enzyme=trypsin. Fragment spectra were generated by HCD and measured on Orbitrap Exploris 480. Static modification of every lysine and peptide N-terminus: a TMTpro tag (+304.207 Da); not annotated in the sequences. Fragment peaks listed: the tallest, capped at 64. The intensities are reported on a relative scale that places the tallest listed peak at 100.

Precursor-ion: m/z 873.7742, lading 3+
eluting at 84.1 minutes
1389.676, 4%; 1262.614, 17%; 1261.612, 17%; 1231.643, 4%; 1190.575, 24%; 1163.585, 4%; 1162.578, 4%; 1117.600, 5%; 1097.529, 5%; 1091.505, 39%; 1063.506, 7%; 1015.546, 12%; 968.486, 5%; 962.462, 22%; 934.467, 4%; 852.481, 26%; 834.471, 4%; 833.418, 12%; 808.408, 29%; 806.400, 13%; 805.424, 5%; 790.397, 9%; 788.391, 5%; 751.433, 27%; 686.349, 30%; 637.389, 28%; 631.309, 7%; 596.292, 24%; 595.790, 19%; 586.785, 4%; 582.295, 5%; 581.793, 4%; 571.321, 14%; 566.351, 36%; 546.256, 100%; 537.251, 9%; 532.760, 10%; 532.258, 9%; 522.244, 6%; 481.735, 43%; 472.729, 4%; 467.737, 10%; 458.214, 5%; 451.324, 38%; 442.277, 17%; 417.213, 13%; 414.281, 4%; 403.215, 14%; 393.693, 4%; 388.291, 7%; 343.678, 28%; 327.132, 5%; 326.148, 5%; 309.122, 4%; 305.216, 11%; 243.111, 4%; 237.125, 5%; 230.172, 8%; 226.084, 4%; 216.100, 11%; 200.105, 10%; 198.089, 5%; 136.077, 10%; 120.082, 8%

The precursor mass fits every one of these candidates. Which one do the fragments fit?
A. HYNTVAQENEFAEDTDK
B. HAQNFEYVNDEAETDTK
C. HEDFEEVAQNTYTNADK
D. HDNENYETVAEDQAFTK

C fits best. Matched b and y ions by option: 3 for A, 2 for B, 21 for C and 2 for D.

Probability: 99%
Fragment ions: imm. F (120.082); imm. Y (136.077); int. NT-H2O (198.089); int. AQ (200.105); int. NT (216.100); int. QN (243.111); intact tag (305.216); b3^2+ (343.678); a1 (414.281); b4^2+ (417.213); b1 (442.277); y1 (451.324); b5-H2O^2+ (472.729); b5^2+ (481.735); b6-H2O^2+ (537.251); b6^2+ (546.256); y2 (566.351); b2 (571.321); b7-H2O^2+ (586.785); b7^2+ (595.790); b7^2+ isotope (596.292); b8^2+ (631.309); y3 (637.389); b3 (686.349); y4 (751.433); a4 (805.424); b4 (833.418); y5-H2O (834.471); y5 (852.481); a5 (934.467); b5 (962.462); y6 (1015.546); a6 (1063.506); b6 (1091.505); a7 (1162.578); a7 isotope (1163.585); b7 (1190.575); b8 (1261.612); b8 isotope (1262.614); b9 (1389.676)